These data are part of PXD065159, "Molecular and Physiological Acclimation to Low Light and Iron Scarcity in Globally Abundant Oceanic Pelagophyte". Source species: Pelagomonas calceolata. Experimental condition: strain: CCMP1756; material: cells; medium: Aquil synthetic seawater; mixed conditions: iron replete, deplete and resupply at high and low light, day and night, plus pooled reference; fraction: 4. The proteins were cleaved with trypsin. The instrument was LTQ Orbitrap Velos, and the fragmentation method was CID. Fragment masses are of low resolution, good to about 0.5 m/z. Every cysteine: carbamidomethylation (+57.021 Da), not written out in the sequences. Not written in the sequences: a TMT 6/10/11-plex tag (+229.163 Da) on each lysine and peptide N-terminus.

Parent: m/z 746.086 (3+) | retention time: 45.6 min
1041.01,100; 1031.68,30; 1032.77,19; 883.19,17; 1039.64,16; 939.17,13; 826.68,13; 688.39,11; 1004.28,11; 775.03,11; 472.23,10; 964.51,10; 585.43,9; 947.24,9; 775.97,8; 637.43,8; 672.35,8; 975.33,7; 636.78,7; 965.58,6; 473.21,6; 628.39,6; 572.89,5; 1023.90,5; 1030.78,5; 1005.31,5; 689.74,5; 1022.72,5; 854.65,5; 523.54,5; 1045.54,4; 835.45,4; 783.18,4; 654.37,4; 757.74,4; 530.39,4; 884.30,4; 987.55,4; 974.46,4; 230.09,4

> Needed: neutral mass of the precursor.
2235.236 Da, the result of (m/z minus 1.00728) times 3.

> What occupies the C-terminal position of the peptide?
R (arginine).

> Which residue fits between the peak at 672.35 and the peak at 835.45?
For a gap of 163.10, the match is tyrosine (Y), with residue mass 163.06.

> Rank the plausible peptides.
  NQLSYEQVKGTGLANR [99%]

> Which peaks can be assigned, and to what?
ion	m/z
b(2)	472.23
y(8)^2	523.54
y(5)	530.39
y(9)^2	572.89
b(3)	585.43
y(10)^2	636.78
b(4)-18	654.37
b(4)	672.35
y(7)	688.39
b(9)^2	775.03
y(12)^2	783.18
y(13)^2	826.68
b(5)	835.45
y(14)^2	883.19
b(13)^2	939.17
y(15)^2	947.24
b(6)	964.51
b(14)^2	974.46
b(15)-18^2	1022.72
b(15)^2	1031.68
y(8)	1045.54

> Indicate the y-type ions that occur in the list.
y5, y7, y8, y9, y10, y12, y13, y14 and y15.

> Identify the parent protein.
Oxygen-evolving enhancer protein (PCAL00307_LOCUS11208, A0A7S3ZVY1), residues 83 to 98; the same sequence is also encoded elsewhere (other genes: 2).